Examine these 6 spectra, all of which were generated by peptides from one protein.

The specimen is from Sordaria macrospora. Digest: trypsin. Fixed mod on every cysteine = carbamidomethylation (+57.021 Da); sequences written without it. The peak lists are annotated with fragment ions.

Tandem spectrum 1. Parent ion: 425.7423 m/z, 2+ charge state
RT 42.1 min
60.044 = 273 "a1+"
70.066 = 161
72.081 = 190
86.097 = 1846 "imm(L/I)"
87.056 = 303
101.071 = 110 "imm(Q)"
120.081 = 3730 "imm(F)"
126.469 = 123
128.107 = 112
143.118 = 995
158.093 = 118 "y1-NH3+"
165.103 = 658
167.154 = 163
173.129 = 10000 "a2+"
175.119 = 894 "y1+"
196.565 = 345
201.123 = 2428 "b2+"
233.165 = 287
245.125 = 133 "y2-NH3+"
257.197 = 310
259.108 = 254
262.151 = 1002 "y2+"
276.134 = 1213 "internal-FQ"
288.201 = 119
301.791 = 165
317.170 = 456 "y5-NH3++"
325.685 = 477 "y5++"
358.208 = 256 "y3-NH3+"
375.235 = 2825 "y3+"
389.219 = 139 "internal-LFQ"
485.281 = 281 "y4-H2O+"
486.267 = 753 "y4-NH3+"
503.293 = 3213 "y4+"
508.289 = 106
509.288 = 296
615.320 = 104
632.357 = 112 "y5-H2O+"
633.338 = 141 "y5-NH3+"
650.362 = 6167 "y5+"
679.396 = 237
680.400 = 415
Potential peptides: {"SLFQLSR": 0.99}

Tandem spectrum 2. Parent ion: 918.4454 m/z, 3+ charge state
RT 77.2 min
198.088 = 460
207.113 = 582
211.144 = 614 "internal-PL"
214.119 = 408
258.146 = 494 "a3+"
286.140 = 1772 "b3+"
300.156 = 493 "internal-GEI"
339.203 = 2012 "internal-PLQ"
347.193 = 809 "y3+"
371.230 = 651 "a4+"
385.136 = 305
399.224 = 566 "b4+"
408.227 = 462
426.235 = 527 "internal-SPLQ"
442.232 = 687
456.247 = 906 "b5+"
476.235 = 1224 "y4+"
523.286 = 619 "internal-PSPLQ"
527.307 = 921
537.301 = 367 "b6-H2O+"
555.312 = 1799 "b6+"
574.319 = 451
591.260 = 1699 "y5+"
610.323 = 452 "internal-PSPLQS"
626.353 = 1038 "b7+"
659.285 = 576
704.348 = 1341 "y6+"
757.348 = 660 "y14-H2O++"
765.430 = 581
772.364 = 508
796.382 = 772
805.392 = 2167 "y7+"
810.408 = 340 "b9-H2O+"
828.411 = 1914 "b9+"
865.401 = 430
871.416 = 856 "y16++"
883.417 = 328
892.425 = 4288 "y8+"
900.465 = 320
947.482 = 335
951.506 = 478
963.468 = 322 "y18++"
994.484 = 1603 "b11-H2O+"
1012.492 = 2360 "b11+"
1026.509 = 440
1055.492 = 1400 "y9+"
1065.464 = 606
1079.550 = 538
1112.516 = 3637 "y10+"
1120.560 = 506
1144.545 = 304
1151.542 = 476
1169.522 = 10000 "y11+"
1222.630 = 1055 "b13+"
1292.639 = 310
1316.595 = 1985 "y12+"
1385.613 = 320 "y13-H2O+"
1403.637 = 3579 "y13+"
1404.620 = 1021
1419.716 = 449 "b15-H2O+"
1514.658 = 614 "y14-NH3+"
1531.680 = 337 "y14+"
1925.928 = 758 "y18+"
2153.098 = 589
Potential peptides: {"VGEIGVASDPSPLQSFGGYSTLDEAEK": 0.99}

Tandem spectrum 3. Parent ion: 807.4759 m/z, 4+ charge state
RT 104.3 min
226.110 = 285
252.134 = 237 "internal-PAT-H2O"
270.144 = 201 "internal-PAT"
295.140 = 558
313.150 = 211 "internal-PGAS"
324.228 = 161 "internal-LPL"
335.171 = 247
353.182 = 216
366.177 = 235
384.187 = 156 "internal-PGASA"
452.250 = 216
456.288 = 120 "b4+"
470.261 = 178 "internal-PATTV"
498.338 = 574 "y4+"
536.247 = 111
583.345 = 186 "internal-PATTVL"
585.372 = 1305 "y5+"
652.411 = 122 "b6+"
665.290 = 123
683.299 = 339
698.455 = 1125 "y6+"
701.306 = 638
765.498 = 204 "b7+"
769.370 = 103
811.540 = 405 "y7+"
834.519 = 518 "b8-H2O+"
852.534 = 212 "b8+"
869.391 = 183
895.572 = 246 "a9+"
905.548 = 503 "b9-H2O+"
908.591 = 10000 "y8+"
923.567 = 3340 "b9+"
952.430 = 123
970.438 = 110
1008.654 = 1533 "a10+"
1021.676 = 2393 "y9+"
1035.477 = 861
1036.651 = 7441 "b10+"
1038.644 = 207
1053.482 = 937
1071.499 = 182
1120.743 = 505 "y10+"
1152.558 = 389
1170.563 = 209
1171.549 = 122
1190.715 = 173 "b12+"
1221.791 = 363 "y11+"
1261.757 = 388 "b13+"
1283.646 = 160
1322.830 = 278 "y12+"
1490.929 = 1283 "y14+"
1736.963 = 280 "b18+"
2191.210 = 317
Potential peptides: {"SLVRPVLSALPGASASTEPATTVLPLLSPILR": 0.99}

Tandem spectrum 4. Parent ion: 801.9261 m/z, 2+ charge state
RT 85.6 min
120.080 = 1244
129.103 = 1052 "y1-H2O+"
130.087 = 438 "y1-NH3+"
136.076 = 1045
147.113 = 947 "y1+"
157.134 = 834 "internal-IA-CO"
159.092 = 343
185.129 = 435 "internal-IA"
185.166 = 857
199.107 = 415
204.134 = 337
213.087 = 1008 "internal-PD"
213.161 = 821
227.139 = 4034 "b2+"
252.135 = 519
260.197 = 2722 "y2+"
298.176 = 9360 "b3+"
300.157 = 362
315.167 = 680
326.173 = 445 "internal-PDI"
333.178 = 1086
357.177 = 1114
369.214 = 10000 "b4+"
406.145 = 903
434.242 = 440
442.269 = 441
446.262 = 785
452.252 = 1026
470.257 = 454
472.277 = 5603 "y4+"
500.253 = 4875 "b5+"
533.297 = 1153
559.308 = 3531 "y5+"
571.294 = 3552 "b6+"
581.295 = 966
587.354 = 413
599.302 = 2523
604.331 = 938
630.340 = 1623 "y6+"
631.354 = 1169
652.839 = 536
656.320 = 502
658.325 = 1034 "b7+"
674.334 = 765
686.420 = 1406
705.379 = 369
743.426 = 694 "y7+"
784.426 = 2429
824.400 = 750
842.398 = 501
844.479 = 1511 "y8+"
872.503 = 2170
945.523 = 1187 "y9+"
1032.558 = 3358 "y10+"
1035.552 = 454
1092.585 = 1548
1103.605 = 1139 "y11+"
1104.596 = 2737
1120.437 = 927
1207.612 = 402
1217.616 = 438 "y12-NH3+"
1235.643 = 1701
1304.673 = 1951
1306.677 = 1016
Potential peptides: {"[Acetyl]-AIAAMASTTIASPDIK": 0.99}

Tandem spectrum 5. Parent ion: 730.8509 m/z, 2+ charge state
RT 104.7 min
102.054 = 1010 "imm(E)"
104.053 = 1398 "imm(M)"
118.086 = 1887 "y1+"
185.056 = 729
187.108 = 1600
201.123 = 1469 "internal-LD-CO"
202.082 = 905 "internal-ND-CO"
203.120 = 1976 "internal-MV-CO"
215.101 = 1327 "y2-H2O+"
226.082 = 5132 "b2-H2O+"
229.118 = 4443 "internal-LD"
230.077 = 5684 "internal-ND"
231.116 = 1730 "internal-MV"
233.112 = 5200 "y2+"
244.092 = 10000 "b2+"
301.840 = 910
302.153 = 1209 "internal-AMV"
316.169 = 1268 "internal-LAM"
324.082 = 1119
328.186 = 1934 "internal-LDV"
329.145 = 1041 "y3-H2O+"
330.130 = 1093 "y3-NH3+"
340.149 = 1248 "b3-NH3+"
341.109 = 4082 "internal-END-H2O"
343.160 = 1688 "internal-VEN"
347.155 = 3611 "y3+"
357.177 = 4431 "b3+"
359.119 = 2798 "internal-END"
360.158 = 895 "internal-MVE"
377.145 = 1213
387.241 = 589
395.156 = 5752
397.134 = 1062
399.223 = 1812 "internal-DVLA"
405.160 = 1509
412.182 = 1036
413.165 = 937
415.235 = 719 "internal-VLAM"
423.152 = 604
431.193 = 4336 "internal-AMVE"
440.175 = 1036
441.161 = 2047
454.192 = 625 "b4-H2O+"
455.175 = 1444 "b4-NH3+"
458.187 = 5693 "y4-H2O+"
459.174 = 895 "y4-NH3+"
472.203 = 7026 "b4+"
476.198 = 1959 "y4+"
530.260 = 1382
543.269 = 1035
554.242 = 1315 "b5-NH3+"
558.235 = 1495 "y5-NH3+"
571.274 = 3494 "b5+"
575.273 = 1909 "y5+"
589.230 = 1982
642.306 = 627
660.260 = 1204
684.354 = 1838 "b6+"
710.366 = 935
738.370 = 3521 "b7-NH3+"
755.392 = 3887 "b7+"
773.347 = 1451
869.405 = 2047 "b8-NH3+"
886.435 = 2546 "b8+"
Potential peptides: {"NELDVLAMVENDV": 0.99}

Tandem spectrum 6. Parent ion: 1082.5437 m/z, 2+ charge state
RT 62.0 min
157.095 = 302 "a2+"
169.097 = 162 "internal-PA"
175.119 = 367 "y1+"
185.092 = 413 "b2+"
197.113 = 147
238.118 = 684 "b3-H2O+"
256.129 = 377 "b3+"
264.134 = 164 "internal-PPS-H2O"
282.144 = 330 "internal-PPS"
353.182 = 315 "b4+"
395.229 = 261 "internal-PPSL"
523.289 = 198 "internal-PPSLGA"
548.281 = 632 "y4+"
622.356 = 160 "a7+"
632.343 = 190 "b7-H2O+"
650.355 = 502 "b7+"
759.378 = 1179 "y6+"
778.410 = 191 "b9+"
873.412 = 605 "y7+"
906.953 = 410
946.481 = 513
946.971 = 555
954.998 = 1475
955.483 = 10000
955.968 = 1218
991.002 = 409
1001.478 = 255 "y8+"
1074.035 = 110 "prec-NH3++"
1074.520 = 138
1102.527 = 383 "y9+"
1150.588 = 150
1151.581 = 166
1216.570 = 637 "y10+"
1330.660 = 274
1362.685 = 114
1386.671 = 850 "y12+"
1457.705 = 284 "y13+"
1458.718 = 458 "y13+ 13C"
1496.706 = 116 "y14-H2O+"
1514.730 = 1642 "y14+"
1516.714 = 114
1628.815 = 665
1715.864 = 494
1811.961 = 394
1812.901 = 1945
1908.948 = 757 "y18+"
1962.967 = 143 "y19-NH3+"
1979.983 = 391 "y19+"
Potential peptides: {"SPAPPSLGAGLNTQNPNPFER": 0.99}

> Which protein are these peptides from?
Uncharacterized protein (SMACR_00333, A0A8S9A896).

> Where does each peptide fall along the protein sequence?
AIAAMASTTIASPDIK (2-17), SLVRPVLSALPGASASTEPATTVLPLLSPILR (18-49), VGEIGVASDPSPLQSFGGYSTLDEAEK (146-172), SPAPPSLGAGLNTQNPNPFER (222-242), SLFQLSR (395-401), NELDVLAMVENDV (416-428).

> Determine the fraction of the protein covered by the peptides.
Coverage = 116/428 residues = 27%.